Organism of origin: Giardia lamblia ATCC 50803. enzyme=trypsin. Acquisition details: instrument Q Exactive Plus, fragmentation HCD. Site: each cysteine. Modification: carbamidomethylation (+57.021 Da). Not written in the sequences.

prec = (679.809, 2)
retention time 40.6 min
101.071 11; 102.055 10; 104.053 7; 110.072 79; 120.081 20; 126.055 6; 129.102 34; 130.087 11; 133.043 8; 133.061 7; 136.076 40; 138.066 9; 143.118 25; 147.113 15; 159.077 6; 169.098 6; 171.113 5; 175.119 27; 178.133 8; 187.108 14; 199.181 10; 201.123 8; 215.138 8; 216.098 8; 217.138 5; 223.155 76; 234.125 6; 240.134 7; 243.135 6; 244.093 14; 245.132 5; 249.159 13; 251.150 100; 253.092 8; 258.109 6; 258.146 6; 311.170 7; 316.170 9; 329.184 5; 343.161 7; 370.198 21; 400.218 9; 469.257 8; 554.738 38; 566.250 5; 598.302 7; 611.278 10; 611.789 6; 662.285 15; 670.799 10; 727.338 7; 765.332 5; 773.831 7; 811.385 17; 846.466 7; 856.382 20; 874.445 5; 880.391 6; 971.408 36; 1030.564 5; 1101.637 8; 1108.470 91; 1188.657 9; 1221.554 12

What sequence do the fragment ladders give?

The precursor m/z of 679.809 at charge 2+ translates to a neutral mass of 1357.603 Da.

Stepping through the y ions from the C-terminus, beginning from water plus a proton (19.018):
y1 175.119: +156.101 = R
y3 469.257: +294.138 = possibly F + F
y4 598.302: +129.045 = E
y5 727.338: +129.036 = E
y6 856.382: +129.044 = E
y7 971.408: +115.026 = D
y8 1108.470: +137.062 = H
y9 1221.554: +113.084 = L/I
Between the last y ion and the whole peptide (MH+): 137.06 = H

What the steps support is HLHDEEE{294.138}R; they leave the rest open. Read L as L or I.

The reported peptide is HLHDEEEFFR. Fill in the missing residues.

FF accounts for the 294.138 gap (calc. 294.137).
Peptide mass: 1357.605 Da (calculated).

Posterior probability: 99%
Fragment matches: b2 = 251.150, y8 = 1108.470, imm(H) = 110.072, a2 = 223.155, y8^2+ = 554.738, y7 = 971.408, y1 = 175.119, b3-H2O = 370.198, y6 = 856.382, imm(F) = 120.081, y9 = 1221.554, p-H2O^2+ = 670.799, imm(E) = 102.055, y9^2+ = 611.278, y3 = 469.257, int(HD) = 253.092, y4 = 598.302, y5 = 727.338